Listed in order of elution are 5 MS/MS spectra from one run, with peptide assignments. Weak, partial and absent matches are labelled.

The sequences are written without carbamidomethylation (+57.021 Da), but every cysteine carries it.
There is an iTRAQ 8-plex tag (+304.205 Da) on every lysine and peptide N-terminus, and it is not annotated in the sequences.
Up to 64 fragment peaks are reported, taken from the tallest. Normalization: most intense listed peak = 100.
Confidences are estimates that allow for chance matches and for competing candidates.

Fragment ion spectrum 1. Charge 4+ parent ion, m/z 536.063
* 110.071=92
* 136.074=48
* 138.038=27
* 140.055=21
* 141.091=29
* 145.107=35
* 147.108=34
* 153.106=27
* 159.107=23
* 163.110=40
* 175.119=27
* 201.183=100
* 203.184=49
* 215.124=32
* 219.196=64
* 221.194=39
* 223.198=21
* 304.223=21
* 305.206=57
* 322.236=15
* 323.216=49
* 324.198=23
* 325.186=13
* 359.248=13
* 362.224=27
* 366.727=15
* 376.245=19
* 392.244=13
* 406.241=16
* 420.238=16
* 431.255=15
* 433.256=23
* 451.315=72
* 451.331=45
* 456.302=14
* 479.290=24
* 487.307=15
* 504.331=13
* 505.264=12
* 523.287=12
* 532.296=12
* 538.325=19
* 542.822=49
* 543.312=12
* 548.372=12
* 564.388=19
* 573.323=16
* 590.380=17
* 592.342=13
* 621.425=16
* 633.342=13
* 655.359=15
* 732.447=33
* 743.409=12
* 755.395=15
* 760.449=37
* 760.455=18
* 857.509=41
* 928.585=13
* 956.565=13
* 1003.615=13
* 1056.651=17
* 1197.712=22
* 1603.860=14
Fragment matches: 110.071 immonium H | 324.198 b3++ | 325.186 PVQ internal | 451.315 y1 | 542.822 b7++ | 564.388 y2 | 573.323 b2-NH3 | 621.425 y3 | 760.455 b4 | 857.509 b5 | 928.585 a6 | 956.565 b6 | 1197.712 b8
Candidates:
  REGIPVQLAHDGLK 0.80
Neutral mass: 2140.223 Da

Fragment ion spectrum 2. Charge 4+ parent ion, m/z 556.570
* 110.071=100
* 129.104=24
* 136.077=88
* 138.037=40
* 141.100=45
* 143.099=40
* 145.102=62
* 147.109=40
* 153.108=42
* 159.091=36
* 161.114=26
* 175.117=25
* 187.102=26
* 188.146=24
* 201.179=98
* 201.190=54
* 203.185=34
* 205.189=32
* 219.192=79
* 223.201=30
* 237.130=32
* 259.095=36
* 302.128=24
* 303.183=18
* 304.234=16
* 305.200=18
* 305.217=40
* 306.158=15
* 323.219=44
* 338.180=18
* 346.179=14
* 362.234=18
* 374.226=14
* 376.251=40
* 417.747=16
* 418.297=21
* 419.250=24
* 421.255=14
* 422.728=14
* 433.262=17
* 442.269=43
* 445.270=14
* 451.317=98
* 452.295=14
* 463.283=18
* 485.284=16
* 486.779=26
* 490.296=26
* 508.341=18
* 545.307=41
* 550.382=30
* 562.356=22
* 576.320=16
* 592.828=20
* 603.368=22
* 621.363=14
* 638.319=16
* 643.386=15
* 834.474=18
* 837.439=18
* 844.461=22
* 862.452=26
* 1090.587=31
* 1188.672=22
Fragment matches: no ion series assigned
Candidates: not identified
Neutral mass: 2222.251 Da

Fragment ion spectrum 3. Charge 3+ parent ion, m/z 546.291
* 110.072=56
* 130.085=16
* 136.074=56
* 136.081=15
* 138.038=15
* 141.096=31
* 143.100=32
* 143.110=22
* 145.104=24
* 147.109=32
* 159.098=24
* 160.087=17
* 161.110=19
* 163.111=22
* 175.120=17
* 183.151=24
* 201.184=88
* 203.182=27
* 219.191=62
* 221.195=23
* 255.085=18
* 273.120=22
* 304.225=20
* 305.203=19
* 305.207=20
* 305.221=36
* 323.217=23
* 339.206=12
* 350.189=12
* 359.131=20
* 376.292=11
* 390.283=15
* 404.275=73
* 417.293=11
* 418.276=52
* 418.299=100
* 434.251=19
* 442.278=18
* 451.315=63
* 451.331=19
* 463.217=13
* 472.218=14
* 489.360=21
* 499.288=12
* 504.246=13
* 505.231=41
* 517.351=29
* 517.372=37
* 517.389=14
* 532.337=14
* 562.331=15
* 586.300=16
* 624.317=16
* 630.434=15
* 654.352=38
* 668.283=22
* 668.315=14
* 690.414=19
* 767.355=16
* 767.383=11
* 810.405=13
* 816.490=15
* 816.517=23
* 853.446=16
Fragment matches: no ion series assigned
Candidates: no confident match
Neutral mass: 1635.851 Da

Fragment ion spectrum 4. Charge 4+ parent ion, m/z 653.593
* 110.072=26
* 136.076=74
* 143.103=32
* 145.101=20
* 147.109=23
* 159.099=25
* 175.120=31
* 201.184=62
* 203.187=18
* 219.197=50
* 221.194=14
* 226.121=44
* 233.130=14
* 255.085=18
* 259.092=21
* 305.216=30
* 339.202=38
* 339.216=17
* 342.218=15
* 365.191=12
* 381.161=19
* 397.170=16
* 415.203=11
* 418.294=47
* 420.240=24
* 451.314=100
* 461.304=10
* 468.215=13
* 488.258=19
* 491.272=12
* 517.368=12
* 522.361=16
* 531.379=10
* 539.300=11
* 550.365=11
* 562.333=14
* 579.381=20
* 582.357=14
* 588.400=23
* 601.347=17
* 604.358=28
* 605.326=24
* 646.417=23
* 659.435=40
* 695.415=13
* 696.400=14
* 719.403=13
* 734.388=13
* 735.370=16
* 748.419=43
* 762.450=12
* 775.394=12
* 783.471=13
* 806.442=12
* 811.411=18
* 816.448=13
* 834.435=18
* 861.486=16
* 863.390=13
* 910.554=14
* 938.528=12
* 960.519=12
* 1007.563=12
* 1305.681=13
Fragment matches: 136.076 immonium Y | 175.120 y1 | 418.294 b1 | 531.379 b2 | 588.400 b3 | 605.326 y5 | 659.435 b4 | 910.554 b7 | 960.519 y9 | 1305.681 precursor++
Candidates:
  LIGAPPGYVGYEEGGQLTETVR picked at isotope +1 0.85
Monoisotopic mass: 2609.3644 Da
Neutral mass: 2610.343 Da (M+1 peak)

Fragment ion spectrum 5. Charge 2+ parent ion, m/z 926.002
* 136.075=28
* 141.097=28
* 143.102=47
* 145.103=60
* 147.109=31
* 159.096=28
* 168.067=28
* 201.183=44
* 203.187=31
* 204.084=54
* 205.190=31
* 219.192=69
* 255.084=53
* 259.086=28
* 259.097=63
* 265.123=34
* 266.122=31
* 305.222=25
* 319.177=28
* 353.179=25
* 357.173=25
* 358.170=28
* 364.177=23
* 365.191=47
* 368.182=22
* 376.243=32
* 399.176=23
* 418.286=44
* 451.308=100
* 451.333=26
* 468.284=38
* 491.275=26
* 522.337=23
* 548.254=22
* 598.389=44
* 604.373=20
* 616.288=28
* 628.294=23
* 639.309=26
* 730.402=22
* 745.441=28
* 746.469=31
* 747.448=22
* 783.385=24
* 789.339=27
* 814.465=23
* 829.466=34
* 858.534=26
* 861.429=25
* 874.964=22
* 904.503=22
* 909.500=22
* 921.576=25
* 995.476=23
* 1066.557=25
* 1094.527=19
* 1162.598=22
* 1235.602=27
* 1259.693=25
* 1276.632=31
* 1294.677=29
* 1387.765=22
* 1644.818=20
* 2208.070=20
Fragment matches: no ion series assigned
Candidates: no peptide assigned
Neutral mass: 1849.989 Da

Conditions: Derived from Arachis hypogaea. Proteomic identification and quantitation of peanut shells under different treatment conditions. Samples were iTRAQ-labelled, pooled into two multiplexed sets, and each set was separated into high-pH reversed-phase fractions analysed by LC-MS/MS. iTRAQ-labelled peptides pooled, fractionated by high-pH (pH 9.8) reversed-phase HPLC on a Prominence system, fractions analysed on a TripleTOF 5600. Sample conditions: run type: fraction series; material: shell; extract: high-pH reversed-phase peptide fraction; itraq channels: mixed treatment conditions. Proteins were proteolysed with trypsin. MS instrument: TripleTOF 5600.